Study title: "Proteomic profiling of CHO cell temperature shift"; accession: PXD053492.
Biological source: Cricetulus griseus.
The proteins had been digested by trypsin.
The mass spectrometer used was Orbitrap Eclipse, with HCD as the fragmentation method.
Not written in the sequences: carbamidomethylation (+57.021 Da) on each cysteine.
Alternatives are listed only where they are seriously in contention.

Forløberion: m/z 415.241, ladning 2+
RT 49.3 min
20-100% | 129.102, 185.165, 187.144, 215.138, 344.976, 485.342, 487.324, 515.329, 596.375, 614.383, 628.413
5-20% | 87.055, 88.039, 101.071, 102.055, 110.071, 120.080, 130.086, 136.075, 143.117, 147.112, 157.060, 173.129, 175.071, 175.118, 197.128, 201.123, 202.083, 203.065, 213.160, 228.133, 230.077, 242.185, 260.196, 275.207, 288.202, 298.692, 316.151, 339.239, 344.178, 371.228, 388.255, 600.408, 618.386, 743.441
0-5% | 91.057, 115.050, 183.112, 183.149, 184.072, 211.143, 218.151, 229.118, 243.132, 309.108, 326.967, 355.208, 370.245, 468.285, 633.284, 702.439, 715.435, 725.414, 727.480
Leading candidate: NDLVQLK
Estimated probability: 90%
Formula: C36H64N10O12
Calculated mass: 828.4705 Da
Explained intensity: 23%
Bond coverage: 6 of 6
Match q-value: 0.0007
Measured neutral mass: 828.467 Da
Order not shown by the fragments: none
Fragment matches: 87.055: a1, 88.039: imm. D, 101.071: imm. Q, 129.102: y1-H2O, 130.086: y1-NH3, 147.112: y1, 202.083: a2, 230.077: b2, 242.185: y2-H2O, 260.196: y2, 370.245: y3-H2O, 371.228: y3-NH3, 388.255: y3, 487.324: y4, 600.408: y5, 715.435: y6